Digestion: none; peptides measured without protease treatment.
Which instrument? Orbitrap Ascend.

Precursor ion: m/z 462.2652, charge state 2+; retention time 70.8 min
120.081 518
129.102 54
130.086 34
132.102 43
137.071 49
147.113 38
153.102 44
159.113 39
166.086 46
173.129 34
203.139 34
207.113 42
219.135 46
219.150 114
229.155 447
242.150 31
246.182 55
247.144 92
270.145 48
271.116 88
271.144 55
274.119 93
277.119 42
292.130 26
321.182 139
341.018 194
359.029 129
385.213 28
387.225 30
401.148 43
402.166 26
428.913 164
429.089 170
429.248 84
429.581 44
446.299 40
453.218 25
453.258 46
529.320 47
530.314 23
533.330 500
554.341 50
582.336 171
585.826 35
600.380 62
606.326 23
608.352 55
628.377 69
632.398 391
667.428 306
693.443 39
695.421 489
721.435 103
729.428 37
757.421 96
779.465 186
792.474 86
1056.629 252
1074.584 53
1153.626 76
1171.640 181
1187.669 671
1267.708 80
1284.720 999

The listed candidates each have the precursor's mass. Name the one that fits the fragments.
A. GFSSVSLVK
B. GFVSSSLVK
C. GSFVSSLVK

C, i.e. GSFVSSLVK.

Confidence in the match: firm
What each peak is:
120.081: imm F
129.102: y_1-H2O
130.086: y_1-NH3
147.113: y_1
229.155: y_2-NH3
246.182: y_2
274.119: b_3-H2O
292.130: b_3
387.225: internal VSSL
446.299: y_4
453.258: prec-H2O^2
533.330: y_5
632.398: y_6
779.465: y_7